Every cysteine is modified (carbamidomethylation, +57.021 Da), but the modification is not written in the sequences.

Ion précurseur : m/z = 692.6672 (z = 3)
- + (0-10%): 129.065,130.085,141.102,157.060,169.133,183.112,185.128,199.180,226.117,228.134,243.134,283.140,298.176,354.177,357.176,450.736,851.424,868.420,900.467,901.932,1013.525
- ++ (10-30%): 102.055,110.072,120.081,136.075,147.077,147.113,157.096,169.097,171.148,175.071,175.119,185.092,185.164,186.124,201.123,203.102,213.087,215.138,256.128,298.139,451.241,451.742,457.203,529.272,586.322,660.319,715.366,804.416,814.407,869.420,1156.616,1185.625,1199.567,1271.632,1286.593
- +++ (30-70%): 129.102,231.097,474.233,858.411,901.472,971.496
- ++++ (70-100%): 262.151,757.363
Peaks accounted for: 262.151 = y(2); 757.363 = y(6); 858.411 = y(7); 474.233 = y(4); 971.496 = y(8); 231.097 = int. TE; 256.128 = b(3)-H2O; 175.119 = y(1); 213.087 = int. PD; 175.071 = b(2); 1156.616 = y(10); 147.077 = a(2); 186.124 = int. GK; 201.123 = int. VT; 185.092 = int. PD-CO; 215.138 = int. IT; 102.055 = imm(E); 203.102 = int. TE-CO; 660.319 = y(5); 1271.632 = y(11); 457.203 = y(4)-NH3; 357.176 = b(4)-H2O; 183.112 = int. VT-H2O; 901.932 = y(16)²⁺; 157.060 = b(2)-H2O
Peptide: SSVTETEADGKITPWPDSR
Match probability: 99%
Elemental formula: C88H138N24O34; Mass error: -0.5 ppm; Backbone bonds with an ion: 11 of 18; Observed mass: 2074.980 Da

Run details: Sample conditions: run type: standard. Fragmentation = HCD. No biological sample was used; the peptides were synthesised.